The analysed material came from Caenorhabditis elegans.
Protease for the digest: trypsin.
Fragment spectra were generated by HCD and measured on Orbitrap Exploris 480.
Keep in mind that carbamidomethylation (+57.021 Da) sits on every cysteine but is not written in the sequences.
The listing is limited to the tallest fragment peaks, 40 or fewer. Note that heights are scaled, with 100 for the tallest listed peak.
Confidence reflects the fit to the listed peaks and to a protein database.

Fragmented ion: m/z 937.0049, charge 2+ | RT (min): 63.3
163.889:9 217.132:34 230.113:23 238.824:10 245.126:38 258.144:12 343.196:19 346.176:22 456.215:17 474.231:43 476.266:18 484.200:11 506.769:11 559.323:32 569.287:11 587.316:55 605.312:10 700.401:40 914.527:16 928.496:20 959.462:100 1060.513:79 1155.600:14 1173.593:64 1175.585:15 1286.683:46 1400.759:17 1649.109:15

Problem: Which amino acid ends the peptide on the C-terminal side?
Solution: That is lysine (K).

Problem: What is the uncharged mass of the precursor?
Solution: The neutral mass is 1871.995 Da, from (m/z − 1.00728) × 2.

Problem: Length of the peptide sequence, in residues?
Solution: Residue count: 16.

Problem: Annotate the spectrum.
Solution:
476.27  y4
605.31  y5 +E
959.46  y8 +PQE
1060.51  y9 +T
1173.59  y10 +L
1286.68  y11 +L
245.13  b2 +PF
346.18  b3 +T
474.23  b4 +Q
587.32  b5 +L
700.40  b6 +L
914.53  b8 +LT
258.14  y2-H2O
1155.60  y10-H2O
456.22  b4-H2O
217.13  a2
559.32  a5
928.50  p-NH3++
230.11  internal TQ
343.20  internal TQL
484.20  internal PQEE

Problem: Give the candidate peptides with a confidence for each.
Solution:
* PFTQLLLTPQEESIEK	99%

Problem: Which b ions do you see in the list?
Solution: b2, b3, b4, b5, b6 and b8.

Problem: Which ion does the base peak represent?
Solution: The ion y8 accounts for m/z 959.462: the last 8 residues (PQEESIEK), charge 1+.

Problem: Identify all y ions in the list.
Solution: y4, y5, y8, y9, y10 and y11.